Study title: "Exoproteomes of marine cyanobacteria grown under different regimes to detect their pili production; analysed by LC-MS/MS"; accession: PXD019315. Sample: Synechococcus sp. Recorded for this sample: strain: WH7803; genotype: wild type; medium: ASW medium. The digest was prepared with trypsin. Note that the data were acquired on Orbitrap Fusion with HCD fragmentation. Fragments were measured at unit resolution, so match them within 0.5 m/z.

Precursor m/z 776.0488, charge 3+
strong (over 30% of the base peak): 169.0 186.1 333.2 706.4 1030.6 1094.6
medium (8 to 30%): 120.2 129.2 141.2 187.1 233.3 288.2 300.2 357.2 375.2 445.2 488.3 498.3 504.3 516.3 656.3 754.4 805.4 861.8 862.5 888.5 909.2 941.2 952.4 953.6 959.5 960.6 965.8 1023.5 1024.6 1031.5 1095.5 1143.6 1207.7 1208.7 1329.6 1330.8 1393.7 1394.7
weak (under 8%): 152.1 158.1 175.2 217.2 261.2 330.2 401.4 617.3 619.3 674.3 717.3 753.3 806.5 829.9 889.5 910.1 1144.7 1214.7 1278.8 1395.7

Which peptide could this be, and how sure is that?
GQFISASEIDALAAM[+15.9949]VSDSNKR (high)

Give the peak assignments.
175.2: y1, 152.1: y2^2, 504.3: y4, 619.3: y5, 706.4: y6, 805.4: y7, 952.4: y8, 1023.5: y9, 1094.6: y10, 1207.7: y11, 1278.8: y12, 1393.7: y13, 861.8: y16^2, 941.2: y18^2, 186.1: b2, 333.2: b3, 888.5: y17-H2O^2, 169.0: b2-NH3, 516.3: b5-NH3, 674.3: b7-NH3, 1030.6: b10-H2O, 1214.7: b12-H2O, 120.2: imm F, 806.5: y7 isotope, 953.6: y8 isotope, 1024.6: y9 isotope, 1095.5: y10 isotope, 1208.7: y11 isotope, 1394.7: y13 isotope

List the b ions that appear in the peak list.
b2 and b3.